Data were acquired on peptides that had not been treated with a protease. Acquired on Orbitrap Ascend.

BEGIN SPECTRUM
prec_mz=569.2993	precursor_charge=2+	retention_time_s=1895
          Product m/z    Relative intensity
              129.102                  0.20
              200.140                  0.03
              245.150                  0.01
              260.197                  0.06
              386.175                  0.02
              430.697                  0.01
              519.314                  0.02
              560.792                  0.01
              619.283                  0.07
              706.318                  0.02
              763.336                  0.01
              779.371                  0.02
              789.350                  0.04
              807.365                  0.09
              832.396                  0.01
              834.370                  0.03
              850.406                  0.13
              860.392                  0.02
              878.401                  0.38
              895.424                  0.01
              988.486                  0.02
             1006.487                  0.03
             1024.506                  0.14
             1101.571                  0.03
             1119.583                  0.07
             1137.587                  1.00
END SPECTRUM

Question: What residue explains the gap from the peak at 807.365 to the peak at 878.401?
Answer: The spacing of 71.036 matches alanine (A), whose residue mass is 71.037.

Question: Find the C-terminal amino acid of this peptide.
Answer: L/I, leucine or isoleucine.

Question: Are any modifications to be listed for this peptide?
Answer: No, nothing to report.

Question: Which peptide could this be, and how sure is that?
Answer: RPYSDSTAKL, probability 0.99

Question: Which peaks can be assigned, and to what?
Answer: 260.197 (y2) | 430.697 (b8-18(2+)) | 519.314 (y5) | 560.792 (parent-17(2+)) | 619.283 (b5) | 706.318 (b6) | 779.371 (a7) | 789.350 (b7-18) | 807.365 (b7) | 850.406 (a8) | 860.392 (b8-18) | 878.401 (b8) | 988.486 (b9-18) | 1006.487 (b9) | 1137.587 (parent)

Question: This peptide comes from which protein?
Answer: Prostate tumor-overexpressed gene 1 protein (PTOV1, Q86YD1), residues 106 to 115.

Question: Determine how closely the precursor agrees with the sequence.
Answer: Expected m/z 569.2986; deviation +1.3 ppm.

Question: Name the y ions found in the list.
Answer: y2 and y5.

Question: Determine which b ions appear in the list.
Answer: b5, b6, b7, b8 and b9.